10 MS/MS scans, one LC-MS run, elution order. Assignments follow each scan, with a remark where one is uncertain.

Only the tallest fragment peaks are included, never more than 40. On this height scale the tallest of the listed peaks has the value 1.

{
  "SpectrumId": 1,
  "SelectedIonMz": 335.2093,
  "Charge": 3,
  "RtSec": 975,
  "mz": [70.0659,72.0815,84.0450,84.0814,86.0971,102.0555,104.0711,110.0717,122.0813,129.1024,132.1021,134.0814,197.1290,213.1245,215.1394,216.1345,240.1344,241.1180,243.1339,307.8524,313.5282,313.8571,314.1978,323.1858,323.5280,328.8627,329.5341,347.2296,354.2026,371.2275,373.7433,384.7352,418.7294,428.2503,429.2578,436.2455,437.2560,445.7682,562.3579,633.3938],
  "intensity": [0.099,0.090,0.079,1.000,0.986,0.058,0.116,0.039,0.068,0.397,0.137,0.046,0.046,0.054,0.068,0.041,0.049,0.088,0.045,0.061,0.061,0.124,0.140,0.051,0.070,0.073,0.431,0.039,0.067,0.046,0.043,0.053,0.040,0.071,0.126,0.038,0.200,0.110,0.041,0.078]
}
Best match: KELASKKSL, 99%
Modifications: none
Theoretical neutral mass: 1002.6073 Da
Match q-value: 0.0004
Precursor neutral mass: 1002.606 Da
Ions assigned:
- immonium E-H2O, 84.0450
- immonium K-NH3, 84.0814
- immonium L/I, 86.0971
- immonium E, 102.0555
- y1, 132.1021
- b4-NH3(2+), 213.1245
- internal EL-CO, 215.1394
- internal SK, 216.1345
- b2-H2O, 240.1344
- b2-NH3, 241.1180
- internal EL, 243.1339
- precursor-NH3(3+), 329.5341
- y3, 347.2296
- b3-NH3, 354.2026
- b3, 371.2275
- y7(2+), 373.7433
- b7-NH3(2+), 384.7352
- b8-NH3(2+), 428.2503
- y8-H2O(2+), 429.2578
- y5, 562.3579
- y6, 633.3938

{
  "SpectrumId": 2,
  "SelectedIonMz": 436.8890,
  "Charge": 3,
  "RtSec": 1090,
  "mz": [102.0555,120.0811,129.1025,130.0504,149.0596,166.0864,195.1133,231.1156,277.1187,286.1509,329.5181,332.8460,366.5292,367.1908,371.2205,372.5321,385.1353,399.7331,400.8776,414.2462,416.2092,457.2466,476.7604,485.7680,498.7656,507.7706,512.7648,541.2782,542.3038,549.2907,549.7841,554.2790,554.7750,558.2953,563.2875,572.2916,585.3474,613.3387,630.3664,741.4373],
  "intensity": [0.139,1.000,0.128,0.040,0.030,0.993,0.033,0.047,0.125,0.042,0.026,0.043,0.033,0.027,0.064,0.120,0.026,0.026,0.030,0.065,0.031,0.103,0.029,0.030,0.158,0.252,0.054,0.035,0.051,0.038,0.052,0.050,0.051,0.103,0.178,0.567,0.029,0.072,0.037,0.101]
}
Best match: REKQAKGDTEF, 99%
Modifications: none
Theoretical neutral mass: 1307.6470 Da
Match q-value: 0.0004
Precursor neutral mass: 1307.645 Da
Ions assigned:
- immonium E, 102.0555
- immonium F, 120.0811
- y1, 166.0864
- y2-H2O, 277.1187
- b2, 286.1509
- b6(2+), 371.2205
- b7(2+), 399.7331
- b3, 414.2462
- b8(2+), 457.2466
- b9-H2O(2+), 498.7656
- b9(2+), 507.7706
- b4, 542.3038
- b10-H2O(2+), 563.2875
- b10(2+), 572.2916
- a5, 585.3474
- b5, 613.3387
- b6, 741.4373

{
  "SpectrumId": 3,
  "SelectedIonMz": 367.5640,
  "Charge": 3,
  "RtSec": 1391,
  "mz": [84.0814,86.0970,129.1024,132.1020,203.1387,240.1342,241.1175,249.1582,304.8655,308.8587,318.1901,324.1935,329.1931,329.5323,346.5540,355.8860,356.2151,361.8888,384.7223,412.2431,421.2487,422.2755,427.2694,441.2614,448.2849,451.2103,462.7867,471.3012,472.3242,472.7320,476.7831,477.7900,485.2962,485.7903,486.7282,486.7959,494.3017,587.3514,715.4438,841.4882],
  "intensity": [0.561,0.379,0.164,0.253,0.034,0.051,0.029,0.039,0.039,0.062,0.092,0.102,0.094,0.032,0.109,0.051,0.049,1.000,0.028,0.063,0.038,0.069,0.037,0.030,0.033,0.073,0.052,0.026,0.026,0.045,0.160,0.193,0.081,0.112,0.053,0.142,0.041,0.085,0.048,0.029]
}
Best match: KEKKDRLAL, 99%
Modifications: none
Theoretical neutral mass: 1099.6713 Da
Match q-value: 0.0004
Precursor neutral mass: 1099.670 Da
Ions assigned:
- immonium K-NH3, 84.0814
- immonium L/I, 86.0970
- y1, 132.1020
- y2, 203.1387
- b2-H2O, 240.1342
- b2-NH3, 241.1175
- b4-NH3(2+), 249.1582
- precursor-NH3(3+), 361.8888
- b6-NH3(2+), 384.7223
- y7(2+), 422.2755
- b7-NH3(2+), 441.2614
- y4, 472.3242
- b8-NH3(2+), 476.7831
- y8-H2O(2+), 477.7900
- b8(2+), 485.2962
- y8(2+), 486.7959
- y5, 587.3514
- y6, 715.4438

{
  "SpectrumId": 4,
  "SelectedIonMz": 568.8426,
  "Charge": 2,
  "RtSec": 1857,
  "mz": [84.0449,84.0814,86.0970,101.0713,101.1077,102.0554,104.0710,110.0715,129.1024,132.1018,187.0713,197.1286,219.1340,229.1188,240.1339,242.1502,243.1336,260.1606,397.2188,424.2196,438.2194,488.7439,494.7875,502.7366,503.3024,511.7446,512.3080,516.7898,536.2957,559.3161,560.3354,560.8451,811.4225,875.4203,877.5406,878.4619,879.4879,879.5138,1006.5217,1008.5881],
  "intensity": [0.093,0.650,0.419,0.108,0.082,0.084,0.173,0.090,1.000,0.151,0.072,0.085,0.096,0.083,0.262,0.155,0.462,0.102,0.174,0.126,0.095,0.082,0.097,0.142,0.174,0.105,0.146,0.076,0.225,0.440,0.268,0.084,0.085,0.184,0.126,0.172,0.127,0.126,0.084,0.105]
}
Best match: KELQKIHQL, 98%
Modifications: none
Theoretical neutral mass: 1135.6713 Da
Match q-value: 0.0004
Precursor neutral mass: 1135.671 Da
Ions assigned:
- immonium E-H2O, 84.0449
- immonium K-NH3, 84.0814
- immonium L/I, 86.0970
- immonium Q, 101.0713
- a1, 101.1077
- immonium E, 102.0554
- immonium H, 110.0715
- y1, 132.1018
- b2-H2O, 240.1339
- y2-H2O, 242.1502
- y2-NH3, 243.1336
- y2, 260.1606
- y3, 397.2188
- b8-NH3(2+), 494.7875
- b8(2+), 503.3024
- precursor-NH3(2+), 560.3354
- b7, 877.5406
- y8, 1008.5881

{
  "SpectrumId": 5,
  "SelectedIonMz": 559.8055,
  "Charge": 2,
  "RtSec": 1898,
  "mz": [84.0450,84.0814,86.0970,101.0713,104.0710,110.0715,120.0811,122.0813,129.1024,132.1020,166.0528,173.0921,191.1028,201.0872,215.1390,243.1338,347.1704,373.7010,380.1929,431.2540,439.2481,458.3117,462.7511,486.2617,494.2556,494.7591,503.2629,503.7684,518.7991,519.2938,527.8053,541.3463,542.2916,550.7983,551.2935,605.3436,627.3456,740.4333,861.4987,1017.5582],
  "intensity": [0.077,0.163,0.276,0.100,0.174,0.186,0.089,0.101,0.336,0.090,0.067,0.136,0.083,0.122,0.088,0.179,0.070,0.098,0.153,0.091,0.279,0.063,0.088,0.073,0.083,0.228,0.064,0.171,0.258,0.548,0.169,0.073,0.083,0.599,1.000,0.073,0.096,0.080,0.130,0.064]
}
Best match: QEGAKM(ox)AVRL, 90%
Modifications: oxidation on M6
Theoretical neutral mass: 1117.5914 Da
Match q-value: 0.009
Precursor neutral mass: 1117.596 Da
Ions assigned:
- immonium E-H2O, 84.0450
- immonium K-NH3, 84.0814
- immonium L/I, 86.0970
- a1, 101.0713
- y1, 132.1020
- y8(2+), 431.2540
- y4, 458.3117
- b9(2+), 494.2556
- precursor-CH4SO(2+), 527.8053
- y5-CH4SO, 541.3463
- precursor-H2O(2+), 550.7983
- precursor-NH3(2+), 551.2935
- y5, 605.3436
- y8, 861.4987

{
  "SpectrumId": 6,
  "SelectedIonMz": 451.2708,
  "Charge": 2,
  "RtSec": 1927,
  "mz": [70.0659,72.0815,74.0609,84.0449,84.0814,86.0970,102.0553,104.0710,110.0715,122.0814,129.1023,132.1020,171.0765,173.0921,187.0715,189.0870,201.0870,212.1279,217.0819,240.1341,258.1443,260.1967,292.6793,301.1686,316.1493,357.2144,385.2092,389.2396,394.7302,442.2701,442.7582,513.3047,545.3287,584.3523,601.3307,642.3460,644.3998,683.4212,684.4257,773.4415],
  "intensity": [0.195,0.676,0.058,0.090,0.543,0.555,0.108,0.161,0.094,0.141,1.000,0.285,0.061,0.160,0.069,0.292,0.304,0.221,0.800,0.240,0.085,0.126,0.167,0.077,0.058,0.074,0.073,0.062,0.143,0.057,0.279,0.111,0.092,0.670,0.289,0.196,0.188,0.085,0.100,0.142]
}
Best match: KEVGVEKL, 99%
Modifications: none
Theoretical neutral mass: 900.5280 Da
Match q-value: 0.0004
Precursor neutral mass: 900.527 Da
Ions assigned:
- immonium V, 72.0815
- immonium E-H2O, 84.0449
- immonium K-NH3, 84.0814
- immonium L/I, 86.0970
- immonium E, 102.0553
- y1, 132.1020
- b2-H2O, 240.1341
- b2, 258.1443
- y2, 260.1967
- b3, 357.2144
- internal EVGV, 385.2092
- y3, 389.2396
- precursor-H2O(2+), 442.2701
- precursor-NH3(2+), 442.7582
- b5, 513.3047
- y5, 545.3287
- b6, 642.3460
- y6, 644.3998
- y7, 773.4415

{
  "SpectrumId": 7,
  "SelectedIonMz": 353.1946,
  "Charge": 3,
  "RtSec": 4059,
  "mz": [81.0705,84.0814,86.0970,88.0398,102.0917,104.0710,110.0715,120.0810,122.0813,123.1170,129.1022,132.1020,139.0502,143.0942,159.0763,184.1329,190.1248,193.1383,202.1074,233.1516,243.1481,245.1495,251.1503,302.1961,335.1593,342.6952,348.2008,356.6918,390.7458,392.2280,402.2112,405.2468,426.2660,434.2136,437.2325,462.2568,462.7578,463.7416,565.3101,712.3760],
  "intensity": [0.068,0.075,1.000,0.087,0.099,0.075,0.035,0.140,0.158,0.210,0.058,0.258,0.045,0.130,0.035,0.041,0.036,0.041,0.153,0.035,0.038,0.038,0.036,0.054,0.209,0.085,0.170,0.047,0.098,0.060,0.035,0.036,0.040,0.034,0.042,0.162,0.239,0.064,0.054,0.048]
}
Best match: GEKHLFVDL, 90%
Modifications: none
Theoretical neutral mass: 1056.5604 Da
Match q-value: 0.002
Precursor neutral mass: 1056.562 Da
Ions assigned:
- immonium K-NH3, 84.0814
- immonium L/I, 86.0970
- immonium D, 88.0398
- immonium H, 110.0715
- immonium F, 120.0810
- y1, 132.1020
- a2, 159.0763
- b6(2+), 356.6918
- b4-H2O, 434.2136
- b8(2+), 463.7416
- b5, 565.3101
- b6, 712.3760

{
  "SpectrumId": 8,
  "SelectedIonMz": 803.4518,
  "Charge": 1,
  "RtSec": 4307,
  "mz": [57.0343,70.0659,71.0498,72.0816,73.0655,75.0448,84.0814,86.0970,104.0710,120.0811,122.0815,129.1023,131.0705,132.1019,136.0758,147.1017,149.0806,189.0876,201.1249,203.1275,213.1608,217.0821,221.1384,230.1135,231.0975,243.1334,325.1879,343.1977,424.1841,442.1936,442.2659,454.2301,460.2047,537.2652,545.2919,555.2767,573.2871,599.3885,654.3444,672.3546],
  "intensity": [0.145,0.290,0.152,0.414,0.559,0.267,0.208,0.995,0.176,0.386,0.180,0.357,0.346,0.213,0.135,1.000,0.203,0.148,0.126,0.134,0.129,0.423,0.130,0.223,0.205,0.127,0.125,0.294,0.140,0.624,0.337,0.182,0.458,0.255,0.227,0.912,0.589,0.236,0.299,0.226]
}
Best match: TETGALVL, 98%
Modifications: none
Theoretical neutral mass: 802.4436 Da
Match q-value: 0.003
Precursor neutral mass: 802.445 Da
Ions assigned:
- immonium V, 72.0816
- immonium L/I, 86.0970
- y1, 132.1019
- y2-H2O, 213.1608
- internal TGA, 230.1135
- b2, 231.0975
- internal TGAL, 343.1977
- b5-H2O, 442.1936
- b5, 460.2047
- a6, 545.2919
- b6-H2O, 555.2767
- b6, 573.2871
- b7-H2O, 654.3444
- b7, 672.3546

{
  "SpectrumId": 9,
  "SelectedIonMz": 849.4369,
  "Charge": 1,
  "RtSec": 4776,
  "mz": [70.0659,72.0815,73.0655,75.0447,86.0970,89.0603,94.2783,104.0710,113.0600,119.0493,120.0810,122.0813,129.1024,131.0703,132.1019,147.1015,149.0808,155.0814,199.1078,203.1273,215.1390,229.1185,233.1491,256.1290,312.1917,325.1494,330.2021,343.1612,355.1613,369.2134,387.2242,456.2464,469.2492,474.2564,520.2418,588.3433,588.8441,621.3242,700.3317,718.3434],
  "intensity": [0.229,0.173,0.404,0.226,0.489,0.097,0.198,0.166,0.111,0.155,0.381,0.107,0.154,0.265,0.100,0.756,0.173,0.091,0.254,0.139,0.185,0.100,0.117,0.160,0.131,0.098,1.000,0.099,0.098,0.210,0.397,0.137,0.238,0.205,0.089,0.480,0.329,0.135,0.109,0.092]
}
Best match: IDFSGPTI, 99%
Modifications: none
Theoretical neutral mass: 848.4280 Da
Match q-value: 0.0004
Precursor neutral mass: 848.430 Da
Ions assigned:
- immonium P, 70.0659
- immonium L/I, 86.0970
- immonium F, 120.0810
- y1, 132.1019
- internal GP, 155.0814
- internal PT, 199.1078
- y2-H2O, 215.1390
- b2, 229.1185
- y2, 233.1491
- internal GPT, 256.1290
- y3-H2O, 312.1917
- y3, 330.2021
- internal SGPT, 343.1612
- y4-H2O, 369.2134
- y4, 387.2242
- y5-H2O, 456.2464
- y5, 474.2564
- b5, 520.2418
- y6, 621.3242
- b7-H2O, 700.3317
- b7, 718.3434

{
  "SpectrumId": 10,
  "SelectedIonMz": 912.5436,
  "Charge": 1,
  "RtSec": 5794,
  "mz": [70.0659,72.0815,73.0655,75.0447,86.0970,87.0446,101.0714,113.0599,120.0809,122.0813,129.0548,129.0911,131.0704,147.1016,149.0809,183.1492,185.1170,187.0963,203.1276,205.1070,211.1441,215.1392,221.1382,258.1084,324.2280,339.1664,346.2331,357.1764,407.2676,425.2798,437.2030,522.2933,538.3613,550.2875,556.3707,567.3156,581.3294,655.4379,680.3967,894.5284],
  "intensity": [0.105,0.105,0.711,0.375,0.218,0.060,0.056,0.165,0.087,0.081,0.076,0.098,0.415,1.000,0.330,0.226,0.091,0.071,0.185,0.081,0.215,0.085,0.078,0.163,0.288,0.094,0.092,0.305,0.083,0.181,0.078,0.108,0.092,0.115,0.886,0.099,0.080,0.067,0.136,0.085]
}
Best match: QEVPILTL, 55%; or NLEPIITL, 30%
More than one sequence is compatible with the scan.
Precursor neutral mass: 911.536 Da
Ions assigned for the first candidate:
- immonium P, 70.0659
- immonium V, 72.0815
- immonium L/I, 86.0970
- a1, 101.0714
- y2-H2O, 215.1392
- b2, 258.1084
- internal PIL, 324.2280
- y3, 346.2331
- b3, 357.1764
- b4-NH3, 437.2030
- y5-H2O, 538.3613
- b5-NH3, 550.2875
- y5, 556.3707
- b5, 567.3156
- y6, 655.4379
- b6, 680.3967
- precursor-H2O, 894.5284

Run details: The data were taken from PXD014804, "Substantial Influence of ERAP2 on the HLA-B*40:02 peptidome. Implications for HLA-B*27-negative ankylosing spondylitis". Species: Homo sapiens. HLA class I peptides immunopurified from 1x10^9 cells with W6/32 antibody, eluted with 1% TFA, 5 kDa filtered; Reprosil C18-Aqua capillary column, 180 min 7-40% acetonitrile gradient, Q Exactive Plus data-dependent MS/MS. Sample details: strain: HMy2.C1R transfected with HLA-B*40:02; material: B lymphoblastoid cells; extract: HLA class I-bound peptides (W6/32 immunoaffinity, acid elution). Data were acquired on peptides that had not been treated with a protease. Fragmented by HCD.